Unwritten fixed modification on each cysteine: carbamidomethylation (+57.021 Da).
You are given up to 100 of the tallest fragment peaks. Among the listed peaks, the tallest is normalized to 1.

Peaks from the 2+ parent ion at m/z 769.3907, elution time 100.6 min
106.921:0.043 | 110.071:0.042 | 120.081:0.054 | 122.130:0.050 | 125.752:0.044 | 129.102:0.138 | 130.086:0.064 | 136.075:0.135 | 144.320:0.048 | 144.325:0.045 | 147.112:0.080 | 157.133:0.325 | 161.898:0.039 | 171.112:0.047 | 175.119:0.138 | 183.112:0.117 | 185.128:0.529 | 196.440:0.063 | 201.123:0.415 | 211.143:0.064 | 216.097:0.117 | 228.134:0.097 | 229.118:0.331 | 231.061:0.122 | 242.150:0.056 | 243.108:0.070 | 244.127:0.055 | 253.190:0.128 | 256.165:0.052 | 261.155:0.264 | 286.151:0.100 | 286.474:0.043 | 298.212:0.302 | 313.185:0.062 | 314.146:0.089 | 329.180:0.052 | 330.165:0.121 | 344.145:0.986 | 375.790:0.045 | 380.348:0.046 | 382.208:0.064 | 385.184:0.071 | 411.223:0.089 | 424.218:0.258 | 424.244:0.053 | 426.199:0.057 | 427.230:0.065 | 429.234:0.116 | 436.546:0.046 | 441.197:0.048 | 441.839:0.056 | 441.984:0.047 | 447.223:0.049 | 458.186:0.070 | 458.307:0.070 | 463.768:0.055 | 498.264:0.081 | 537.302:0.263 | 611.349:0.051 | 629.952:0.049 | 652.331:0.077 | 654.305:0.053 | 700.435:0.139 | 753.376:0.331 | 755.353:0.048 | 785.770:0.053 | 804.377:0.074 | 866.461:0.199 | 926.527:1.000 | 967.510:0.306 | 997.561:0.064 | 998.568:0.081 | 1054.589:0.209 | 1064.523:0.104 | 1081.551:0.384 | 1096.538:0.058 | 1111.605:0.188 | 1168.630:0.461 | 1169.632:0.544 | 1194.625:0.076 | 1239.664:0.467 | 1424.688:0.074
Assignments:
| m/z | ion |
|---|---|
| 344.15 | b3 |
| 201.12 | a2 |
| 1081.55 | y9 |
| 229.12 | b2 |
| 753.38 | y6 |
| 967.51 | y8 |
| 261.16 | y2 |
| 537.30 | y4 |
| 424.22 | y3 |
| 866.46 | y7 |
| 129.10 | y1-H2O |
| 136.08 | Imm-Y |
| 330.17 | int(LTD) |
| 1064.52 | y9-NH3 |
| 147.11 | y1 |
| 652.33 | y5 |
| 1194.63 | y10 |
| 1424.69 | y12 |
| 458.19 | int(DDIN) |
| 130.09 | y1-NH3 |
| 244.13 | y2-NH3 |
| 654.31 | b6-H2O |
| 329.18 | int(INT) |
Peptide matches:
1) IDDINTLTDLYNK 99%
Modifications: none; Chemical formula: C67H108N16O25; Error: -0.2 ppm; Share of listed intensity explained: 39%; Precursor neutral mass: 1536.767 Da
Likely also present: ALIAGGGAPEIELAVR (2+), giving y1 175.12, b2 185.13, b3 298.21, y4 458.31, b8 611.35, y6 700.44, y8 926.53, y9 997.56, y10 1054.59, y11 1111.61, y12 1168.63, y13 1239.66

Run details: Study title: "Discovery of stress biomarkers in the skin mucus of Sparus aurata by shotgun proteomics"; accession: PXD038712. Species sampled: Sparus aurata. Recorded for this sample: material: skin mucus; treatment: hypoxia. Proteolytic enzyme: trypsin. Spectrometer: Q Exactive.